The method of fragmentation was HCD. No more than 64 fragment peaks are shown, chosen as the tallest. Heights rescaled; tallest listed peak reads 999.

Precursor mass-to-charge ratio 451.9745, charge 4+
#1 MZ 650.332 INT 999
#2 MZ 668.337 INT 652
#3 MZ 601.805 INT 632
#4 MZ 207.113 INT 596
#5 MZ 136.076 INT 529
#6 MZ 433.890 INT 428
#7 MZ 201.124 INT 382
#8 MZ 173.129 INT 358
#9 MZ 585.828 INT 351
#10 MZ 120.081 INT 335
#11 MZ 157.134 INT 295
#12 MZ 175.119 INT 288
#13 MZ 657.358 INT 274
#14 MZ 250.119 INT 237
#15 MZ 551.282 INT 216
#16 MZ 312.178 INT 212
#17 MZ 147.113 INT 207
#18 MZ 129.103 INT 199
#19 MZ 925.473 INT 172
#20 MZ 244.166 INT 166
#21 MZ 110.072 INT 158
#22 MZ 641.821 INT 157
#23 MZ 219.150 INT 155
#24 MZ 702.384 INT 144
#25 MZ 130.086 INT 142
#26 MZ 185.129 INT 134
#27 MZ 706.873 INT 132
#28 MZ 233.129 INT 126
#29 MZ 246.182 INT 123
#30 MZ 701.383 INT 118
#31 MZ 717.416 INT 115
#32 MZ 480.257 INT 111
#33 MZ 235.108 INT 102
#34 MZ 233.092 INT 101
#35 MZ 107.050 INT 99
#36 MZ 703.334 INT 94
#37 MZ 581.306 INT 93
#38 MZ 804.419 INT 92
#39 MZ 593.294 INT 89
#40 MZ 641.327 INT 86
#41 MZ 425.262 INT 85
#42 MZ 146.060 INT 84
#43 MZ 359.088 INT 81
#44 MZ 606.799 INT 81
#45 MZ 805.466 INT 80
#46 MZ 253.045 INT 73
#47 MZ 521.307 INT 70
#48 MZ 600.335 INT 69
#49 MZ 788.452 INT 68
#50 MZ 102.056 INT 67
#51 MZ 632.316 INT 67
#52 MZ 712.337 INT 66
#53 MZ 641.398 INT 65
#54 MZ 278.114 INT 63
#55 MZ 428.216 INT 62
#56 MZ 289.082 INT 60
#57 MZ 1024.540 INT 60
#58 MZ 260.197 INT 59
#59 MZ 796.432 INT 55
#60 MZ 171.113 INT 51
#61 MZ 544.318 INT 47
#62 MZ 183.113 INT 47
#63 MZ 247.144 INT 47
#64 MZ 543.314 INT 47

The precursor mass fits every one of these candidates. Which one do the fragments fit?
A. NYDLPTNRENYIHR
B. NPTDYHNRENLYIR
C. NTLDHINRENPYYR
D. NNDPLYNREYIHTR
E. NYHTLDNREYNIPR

Choose A, NYDLPTNRENYIHR.

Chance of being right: 99%
Fragment assignments: 102.056 Imm-E | 110.072 Imm-H | 136.076 Imm-Y | 175.119 y1 | 250.119 a2 | 278.114 b2 | 312.178 y2 | 425.262 y3 | 433.890 y10+++ | 551.282 y8++ | 593.294 y9-NH3++ | 601.805 y9++ | 641.327 y10-H2O++ | 641.821 y10-NH3++ | 650.332 y10++ | 706.873 y11++ | 712.337 int(PTNREN)